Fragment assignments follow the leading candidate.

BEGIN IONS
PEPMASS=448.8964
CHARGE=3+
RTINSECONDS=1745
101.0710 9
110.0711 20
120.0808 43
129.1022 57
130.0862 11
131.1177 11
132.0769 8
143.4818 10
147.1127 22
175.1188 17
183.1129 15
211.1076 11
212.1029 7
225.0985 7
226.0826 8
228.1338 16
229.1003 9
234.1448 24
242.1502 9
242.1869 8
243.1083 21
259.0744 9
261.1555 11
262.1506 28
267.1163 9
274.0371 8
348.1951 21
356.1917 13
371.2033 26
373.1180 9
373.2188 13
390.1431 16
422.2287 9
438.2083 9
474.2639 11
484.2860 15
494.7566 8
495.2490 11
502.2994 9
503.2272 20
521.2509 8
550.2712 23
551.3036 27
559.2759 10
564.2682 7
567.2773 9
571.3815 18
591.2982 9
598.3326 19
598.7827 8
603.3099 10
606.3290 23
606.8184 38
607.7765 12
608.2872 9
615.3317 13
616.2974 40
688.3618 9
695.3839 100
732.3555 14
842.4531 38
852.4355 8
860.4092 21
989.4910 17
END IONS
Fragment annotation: y1 at 147.1127 | y2 at 234.1448 | y3 at 371.2033 | y4 at 484.2860 | y5 at 598.3326 | y6 at 695.3839 | y6++ at 348.1951 | y7 at 842.4531 | y8 at 989.4910 | y8++ at 495.2490 | y9++ at 559.2759 | y10++ at 616.2974 | b2 at 228.1338 | b3 at 356.1917 | b4 at 503.2272 | y1-H2O at 129.1022 | y1-NH3 at 130.0862 | y9-H2O++ at 550.2712 | b2-NH3 at 211.1076 | PN internal at 212.1029 | HS internal at 225.0985 | NQ internal at 243.1083 | NQM(ox) internal at 390.1431 | imm. Q at 101.0710 | imm. H at 110.0711 | imm. F at 120.0808
Putative peptide: INQM(ox)FPNIHSK
Confidence: 99%
PTMs: oxidation on M4 | Molecular formula: C59H93N17O17S | Cleavages seen: 10 of 10 | Protein's organism: Caenorhabditis elegans | Stretches of unproven order: none

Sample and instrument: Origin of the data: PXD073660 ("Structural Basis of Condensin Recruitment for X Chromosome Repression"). Material from Caenorhabditis elegans was analysed. Sample conditions: treatment: BS3 cross-linking; dose: 0.5 mM BS3; extract: in-gel trypsin digest of cross-linked bands. The digesting enzyme was trypsin. Note that the instrument was Orbitrap Ascend.